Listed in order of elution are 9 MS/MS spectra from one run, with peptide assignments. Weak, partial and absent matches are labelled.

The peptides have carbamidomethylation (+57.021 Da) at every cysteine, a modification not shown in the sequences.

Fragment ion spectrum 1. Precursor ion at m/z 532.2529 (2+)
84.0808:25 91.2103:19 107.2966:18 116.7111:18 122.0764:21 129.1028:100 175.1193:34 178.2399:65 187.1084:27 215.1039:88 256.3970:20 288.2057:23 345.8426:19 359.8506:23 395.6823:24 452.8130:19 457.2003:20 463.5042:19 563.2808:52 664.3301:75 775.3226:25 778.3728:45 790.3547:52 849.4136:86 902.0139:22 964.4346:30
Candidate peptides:
1. VDANTSGTE[Methyl]R 85%
Modified residues: methylation on E9
Molecular formula: C41H70N14O19
Monoisotopic mass: 1062.4942 Da
Cleavages seen: 6 of 9
Neutral mass: 1062.491 Da
Peak assignments: y1 175.1193, a2 187.1084, b2 215.1039, y5 563.2808, y6 664.3301, y7 778.3728, y8 849.4136, y9 964.4346

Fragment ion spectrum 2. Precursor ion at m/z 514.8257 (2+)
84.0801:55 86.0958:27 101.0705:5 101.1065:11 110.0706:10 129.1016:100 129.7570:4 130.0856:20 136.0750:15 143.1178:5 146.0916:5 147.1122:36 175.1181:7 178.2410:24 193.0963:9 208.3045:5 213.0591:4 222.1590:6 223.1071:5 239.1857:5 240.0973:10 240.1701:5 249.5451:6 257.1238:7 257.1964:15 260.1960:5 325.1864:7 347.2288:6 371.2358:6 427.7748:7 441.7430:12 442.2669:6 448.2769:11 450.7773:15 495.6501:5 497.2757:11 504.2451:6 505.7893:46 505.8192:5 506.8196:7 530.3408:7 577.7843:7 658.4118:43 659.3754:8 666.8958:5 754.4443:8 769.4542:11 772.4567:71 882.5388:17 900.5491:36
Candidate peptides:
1. KEIVE[Methyl]RIK 80%
Neutral mass: 1027.637 Da
Peak assignments: imm. K-NH3 84.0801, imm. L/I 86.0958, a1 101.1065, y1-H2O 129.1016, y1-NH3 130.0856, y1 147.1122, y2 260.1960, y7-NH3²⁺ 442.2669, y7²⁺ 450.7773, p-H2O²⁺ 505.8192, b6 769.4542, b7 882.5388, y7 900.5491

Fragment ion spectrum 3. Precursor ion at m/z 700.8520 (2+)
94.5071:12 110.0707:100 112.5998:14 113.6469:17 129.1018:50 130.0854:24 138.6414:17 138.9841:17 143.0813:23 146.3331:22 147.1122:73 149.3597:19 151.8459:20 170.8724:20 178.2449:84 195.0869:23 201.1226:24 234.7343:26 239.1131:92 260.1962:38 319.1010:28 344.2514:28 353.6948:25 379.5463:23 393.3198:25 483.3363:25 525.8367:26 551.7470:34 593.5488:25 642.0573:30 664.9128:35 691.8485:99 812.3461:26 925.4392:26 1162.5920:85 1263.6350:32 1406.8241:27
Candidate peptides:
1. HTSTQE[Methyl]NIDTLK 80%
Neutral mass: 1399.689 Da
Peak assignments: imm. H 110.0707, y1-H2O 129.1018, y1-NH3 130.0854, y1 147.1122, b2 239.1131, y2 260.1962, p-H2O²⁺ 691.8485, b7 812.3461, b8 925.4392, y10 1162.5920, y11 1263.6350

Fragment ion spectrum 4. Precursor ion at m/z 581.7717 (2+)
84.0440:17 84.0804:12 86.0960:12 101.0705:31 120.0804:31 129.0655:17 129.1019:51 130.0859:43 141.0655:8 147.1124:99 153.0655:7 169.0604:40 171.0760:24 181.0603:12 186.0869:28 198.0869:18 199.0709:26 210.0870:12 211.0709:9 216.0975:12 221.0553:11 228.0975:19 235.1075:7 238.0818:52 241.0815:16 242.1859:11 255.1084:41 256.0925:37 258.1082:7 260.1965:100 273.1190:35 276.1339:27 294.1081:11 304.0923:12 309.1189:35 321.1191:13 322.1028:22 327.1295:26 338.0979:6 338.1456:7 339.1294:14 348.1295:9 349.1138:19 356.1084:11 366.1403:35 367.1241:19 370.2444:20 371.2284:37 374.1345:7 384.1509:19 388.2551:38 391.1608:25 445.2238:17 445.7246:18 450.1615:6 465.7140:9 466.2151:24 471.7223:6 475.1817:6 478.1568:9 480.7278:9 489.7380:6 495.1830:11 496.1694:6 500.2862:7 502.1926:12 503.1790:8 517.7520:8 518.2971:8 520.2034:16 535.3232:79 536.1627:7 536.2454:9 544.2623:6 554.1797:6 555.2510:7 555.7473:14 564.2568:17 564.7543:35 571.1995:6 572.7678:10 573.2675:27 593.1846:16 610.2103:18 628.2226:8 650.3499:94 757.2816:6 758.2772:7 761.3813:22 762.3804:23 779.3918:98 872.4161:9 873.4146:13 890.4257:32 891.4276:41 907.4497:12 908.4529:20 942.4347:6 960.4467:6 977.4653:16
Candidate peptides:
1. GQSQ[Ammonia-loss]EDFQLK 70%
Neutral mass: 1161.529 Da
Peak assignments: imm. E-H2O 84.0440, imm. K-NH3 84.0804, imm. L/I 86.0960, imm. Q 101.0705, imm. F 120.0804, y1-H2O 129.1019, y1-NH3 130.0859, y1 147.1124, b2-NH3 169.0604, int. SQ[Ammonia-loss]-CO 171.0760, int. SQ[Ammonia-loss]-H2O 181.0603, b2 186.0869, int. QS-H2O 198.0869, int. SQ[Ammonia-loss] 199.0709, int. QS 216.0975, int. Q[Ammonia-loss]E 241.0815, y2-H2O 242.1859, b3-H2O 255.1084, b3-NH3 256.0925, y2 260.1965, b3 273.1190, int. FQ 276.1339, int. QSQ[Ammonia-loss]-H2O 309.1189, int. QSQ[Ammonia-loss] 327.1295, int. Q[Ammonia-loss]ED-H2O 338.0979, int. Q[Ammonia-loss]ED 356.1084, b4-H2O 366.1403, b4-NH3 367.1241, y3-H2O 370.2444, y3-NH3 371.2284, b4 384.1509, y3 388.2551, int. DFQ 391.1608, b5-H2O 495.1830, b5-NH3 496.1694, int. Q[Ammonia-loss]EDF 503.1790, y4-NH3 518.2971, int. EDFQ 520.2034, y4 535.3232, p-H2O²⁺ 572.7678, b6-H2O 610.2103, b6 628.2226, y5 650.3499, b7-H2O 757.2816, y6-H2O 761.3813, y6 779.3918, y7-H2O 872.4161, y7 890.4257, y8 977.4653

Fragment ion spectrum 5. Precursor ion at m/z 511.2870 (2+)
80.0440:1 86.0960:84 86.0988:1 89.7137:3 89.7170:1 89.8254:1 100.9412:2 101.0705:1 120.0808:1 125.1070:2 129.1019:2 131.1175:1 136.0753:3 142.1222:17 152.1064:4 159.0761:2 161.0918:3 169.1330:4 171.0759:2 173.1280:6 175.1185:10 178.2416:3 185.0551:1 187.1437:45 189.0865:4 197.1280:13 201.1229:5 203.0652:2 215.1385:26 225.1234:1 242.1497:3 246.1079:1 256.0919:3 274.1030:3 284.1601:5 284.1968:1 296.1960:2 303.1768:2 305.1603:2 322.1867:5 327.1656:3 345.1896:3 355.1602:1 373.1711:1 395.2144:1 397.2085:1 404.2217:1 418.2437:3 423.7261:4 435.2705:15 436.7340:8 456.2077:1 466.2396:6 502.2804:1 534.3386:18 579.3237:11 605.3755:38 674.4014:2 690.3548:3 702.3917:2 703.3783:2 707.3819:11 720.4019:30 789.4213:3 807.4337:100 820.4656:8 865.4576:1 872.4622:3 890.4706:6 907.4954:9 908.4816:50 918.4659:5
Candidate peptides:
1. ITSN[Deamidated]AVLFR 99%
Modified residues: deamidation on N4
Molecular formula: C46H76N12O14
Monoisotopic mass: 1020.5604 Da
Cleavages seen: 8 of 8
Neutral mass: 1020.559 Da
Peak assignments: imm. L/I 86.0960, imm. F 120.0808, int. TS-CO 161.0918, int. TS-H2O 171.0759, y1 175.1185, int. SN[Deamidated]-H2O 185.0551, a2 187.1437, int. TS 189.0865, b2-H2O 197.1280, int. SN[Deamidated] 203.0652, b2 215.1385, int. SN[Deamidated]A-H2O 256.0919, int. SN[Deamidated]A 274.1030, b3-H2O 284.1601, int. AVL 284.1968, y2-NH3 305.1603, y2 322.1867, int. SN[Deamidated]AV 373.1711, y7-H2O²⁺ 395.2144, y7²⁺ 404.2217, y3-NH3 418.2437, y3 435.2705, p-H2O²⁺ 502.2804, y4 534.3386, y5 605.3755, y6-NH3 703.3783, y6 720.4019, y7-H2O 789.4213, y7 807.4337, y8-H2O 890.4706, y8 908.4816

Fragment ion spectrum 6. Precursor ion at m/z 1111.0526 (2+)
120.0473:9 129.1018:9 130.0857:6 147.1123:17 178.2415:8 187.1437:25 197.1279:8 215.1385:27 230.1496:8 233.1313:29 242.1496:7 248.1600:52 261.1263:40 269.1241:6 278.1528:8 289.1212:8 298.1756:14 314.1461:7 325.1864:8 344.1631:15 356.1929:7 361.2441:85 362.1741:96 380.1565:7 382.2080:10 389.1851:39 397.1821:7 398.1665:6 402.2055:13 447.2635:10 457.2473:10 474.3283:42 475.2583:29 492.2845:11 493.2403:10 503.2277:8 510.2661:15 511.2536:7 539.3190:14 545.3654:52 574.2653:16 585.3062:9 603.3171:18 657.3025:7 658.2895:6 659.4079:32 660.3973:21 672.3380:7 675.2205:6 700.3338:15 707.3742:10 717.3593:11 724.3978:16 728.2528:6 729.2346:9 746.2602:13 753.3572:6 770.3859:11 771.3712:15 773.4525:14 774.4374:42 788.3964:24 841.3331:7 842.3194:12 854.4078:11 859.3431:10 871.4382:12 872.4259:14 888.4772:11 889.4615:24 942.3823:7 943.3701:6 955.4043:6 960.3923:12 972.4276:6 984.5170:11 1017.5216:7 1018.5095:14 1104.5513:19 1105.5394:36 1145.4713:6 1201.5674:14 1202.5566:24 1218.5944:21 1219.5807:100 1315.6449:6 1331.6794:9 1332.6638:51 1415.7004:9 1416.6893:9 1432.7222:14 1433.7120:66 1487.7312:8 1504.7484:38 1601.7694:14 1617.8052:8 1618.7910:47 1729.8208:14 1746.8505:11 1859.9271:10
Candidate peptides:
1. TLM[Oxidation]LQNATIN[Deamidated]SEDNNAILTK 35%
2. TLM[Oxidation]LQNATINSEDNN[Deamidated]AILTK 25%
3. TLM[Oxidation]LQNATINSEDN[Deamidated]NAILTK 25%
Too few site-determining ions to place the modification firmly.
Neutral mass: 2220.091 Da
Peak assignments for the leading candidate: y1-H2O 129.1018, y1-NH3 130.0857, y1 147.1123, a2 187.1437, b2-H2O 197.1279, b2 215.1385, y2-H2O 230.1496, int. LM[Oxidation]-CO 233.1313, int. LQ 242.1496, y2 248.1600, int. LM[Oxidation] 261.1263, b3-CH4SO 298.1756, int. QNA 314.1461, b3-H2O 344.1631, int. LQN 356.1929, y3 361.2441, b3 362.1741, int. M[Oxidation]LQ 389.1851, a4 447.2635, b4-H2O 457.2473, y4 474.3283, b4 475.2583, int. M[Oxidation]LQN 503.2277, b5-CH4SO 539.3190, y5 545.3654, b5-H2O 585.3062, b5 603.3171, y6 659.4079, b6-NH3 700.3338, b6 717.3593, b7-CH4SO 724.3978, b7-H2O 770.3859, b7-NH3 771.3712, y7 773.4525, b7 788.3964, b8-H2O 871.4382, b8-NH3 872.4259, y8 888.4772, b9-H2O 984.5170, y9 1017.5216, y10 1104.5513, y11-H2O 1201.5674, y11-NH3 1202.5566, y11 1219.5807, y12 1332.6638, y13-H2O 1415.7004, y13-NH3 1416.6893, y13 1433.7120, y14-NH3 1487.7312, y14 1504.7484, y15-NH3 1601.7694, y15 1618.7910, y16-NH3 1729.8208, y16 1746.8505, y17 1859.9271

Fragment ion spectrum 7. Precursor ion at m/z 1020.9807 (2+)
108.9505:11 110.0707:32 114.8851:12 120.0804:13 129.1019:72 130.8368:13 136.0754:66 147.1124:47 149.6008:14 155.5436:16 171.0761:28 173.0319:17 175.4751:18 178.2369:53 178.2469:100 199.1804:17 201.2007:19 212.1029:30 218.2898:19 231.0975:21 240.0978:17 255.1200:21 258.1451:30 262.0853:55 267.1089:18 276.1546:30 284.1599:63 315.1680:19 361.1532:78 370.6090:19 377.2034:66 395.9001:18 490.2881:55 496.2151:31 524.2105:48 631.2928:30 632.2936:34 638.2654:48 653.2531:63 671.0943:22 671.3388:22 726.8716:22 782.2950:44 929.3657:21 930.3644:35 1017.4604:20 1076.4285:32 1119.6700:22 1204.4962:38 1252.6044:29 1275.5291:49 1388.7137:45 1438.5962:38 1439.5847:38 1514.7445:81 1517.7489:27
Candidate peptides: unidentified
Neutral mass: 2039.947 Da

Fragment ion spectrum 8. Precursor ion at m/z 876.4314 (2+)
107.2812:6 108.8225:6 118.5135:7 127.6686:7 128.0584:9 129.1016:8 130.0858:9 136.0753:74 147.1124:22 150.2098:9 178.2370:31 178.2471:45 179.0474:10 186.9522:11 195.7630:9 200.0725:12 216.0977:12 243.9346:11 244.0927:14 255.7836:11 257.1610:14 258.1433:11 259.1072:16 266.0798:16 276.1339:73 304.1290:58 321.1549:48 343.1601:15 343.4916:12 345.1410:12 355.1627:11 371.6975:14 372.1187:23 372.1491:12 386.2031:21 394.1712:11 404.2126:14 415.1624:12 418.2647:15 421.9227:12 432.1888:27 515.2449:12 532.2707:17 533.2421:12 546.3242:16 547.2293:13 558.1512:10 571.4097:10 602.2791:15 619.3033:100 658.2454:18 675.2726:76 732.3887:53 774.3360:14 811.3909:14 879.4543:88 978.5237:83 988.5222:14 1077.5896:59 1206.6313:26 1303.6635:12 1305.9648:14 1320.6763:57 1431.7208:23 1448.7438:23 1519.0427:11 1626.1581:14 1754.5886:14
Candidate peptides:
1. [Delta:H(2)C(2)]-NYQNEVVFLSQEQK 75%
Neutral mass: 1750.848 Da
Peak assignments: y1-H2O 129.1016, y1-NH3 130.0858, imm. Y 136.0753, y1 147.1124, int. SQ 216.0977, int. NE 244.0927, y2-H2O 257.1610, y2-NH3 258.1433, a2 276.1339, b2 304.1290, int. NEV 343.1601, int. SQE 345.1410, int. QNE 372.1491, y3-H2O 386.2031, y3 404.2126, b3-NH3 415.1624, b3 432.1888, y4-NH3 515.2449, y4 532.2707, y5-NH3 602.2791, y5 619.3033, b5-NH3 658.2454, b5 675.2726, y6 732.3887, b6 774.3360, y7 879.4543, y8 978.5237, y9 1077.5896, y10 1206.6313, y11 1320.6763, y12-NH3 1431.7208, y12 1448.7438

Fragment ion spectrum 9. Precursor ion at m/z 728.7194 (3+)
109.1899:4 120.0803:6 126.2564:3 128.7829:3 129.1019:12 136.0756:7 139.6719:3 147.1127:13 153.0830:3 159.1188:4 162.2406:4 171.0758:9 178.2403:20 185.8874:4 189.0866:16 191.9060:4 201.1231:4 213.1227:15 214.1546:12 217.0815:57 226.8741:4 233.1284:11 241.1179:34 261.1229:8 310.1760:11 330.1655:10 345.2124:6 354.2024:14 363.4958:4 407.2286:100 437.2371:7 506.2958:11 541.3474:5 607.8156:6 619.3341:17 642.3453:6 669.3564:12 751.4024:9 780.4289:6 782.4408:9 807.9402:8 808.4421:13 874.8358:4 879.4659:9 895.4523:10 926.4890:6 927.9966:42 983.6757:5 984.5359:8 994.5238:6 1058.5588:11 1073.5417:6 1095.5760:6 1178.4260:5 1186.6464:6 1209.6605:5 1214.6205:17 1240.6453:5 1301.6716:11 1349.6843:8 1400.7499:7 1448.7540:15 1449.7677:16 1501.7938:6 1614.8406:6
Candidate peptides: not identified
Neutral mass: 2183.136 Da

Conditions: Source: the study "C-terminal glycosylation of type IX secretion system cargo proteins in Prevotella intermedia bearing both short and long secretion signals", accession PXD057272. Species sampled: Prevotella intermedia ATCC 25611 = DSM 20706. The sample: strain: ATCC 25611; medium: brain-heart infusion and tryptic soy broth with hemin, vitamin K and cysteine; time: 24 h growth. Digested with trypsin. For these measurements the instrument was Orbitrap Fusion Lumos and fragmentation was done by HCD.